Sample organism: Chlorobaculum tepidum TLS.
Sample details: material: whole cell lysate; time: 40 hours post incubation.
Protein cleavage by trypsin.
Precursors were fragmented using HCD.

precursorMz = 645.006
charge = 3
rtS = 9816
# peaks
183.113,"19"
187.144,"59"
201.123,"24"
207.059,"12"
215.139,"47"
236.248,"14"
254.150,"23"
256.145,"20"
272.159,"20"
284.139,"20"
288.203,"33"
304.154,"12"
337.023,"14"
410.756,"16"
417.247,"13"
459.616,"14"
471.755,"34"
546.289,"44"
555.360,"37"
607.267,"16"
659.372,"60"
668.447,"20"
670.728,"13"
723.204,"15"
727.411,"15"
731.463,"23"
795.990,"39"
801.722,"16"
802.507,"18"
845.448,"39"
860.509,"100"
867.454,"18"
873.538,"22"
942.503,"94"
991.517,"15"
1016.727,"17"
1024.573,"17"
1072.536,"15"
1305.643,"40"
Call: LSAIDKSFEPWLEELR
Conf.: secure, 99%
Chemical formula: C89H137N21O27; Calculated monoisotopic mass: 1931.9993 Da; Matched intensity: 46%; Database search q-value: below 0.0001; Species: Chlorobaculum tepidum; Observed mass: 1931.996 Da
What each peak is: {"y2": 288.203, "y3": 417.247, "y4": 546.289, "y5": 659.372, "y6": 845.448, "y7": 942.503, "y7++": 471.755, "y10": 1305.643, "b2": 201.123, "b3": 272.159, "b9": 991.517, "b2-H2O": 183.113, "b3-H2O": 254.150, "internal-PW-CO": 256.145, "internal-PW": 284.139}
Looks chimeric with: TLEQVRPISIELGLIPR, charge 3, m/z 645.39; its peaks: b2 215.139, y5 555.360, y6 668.447, b6 727.411, b9 1024.573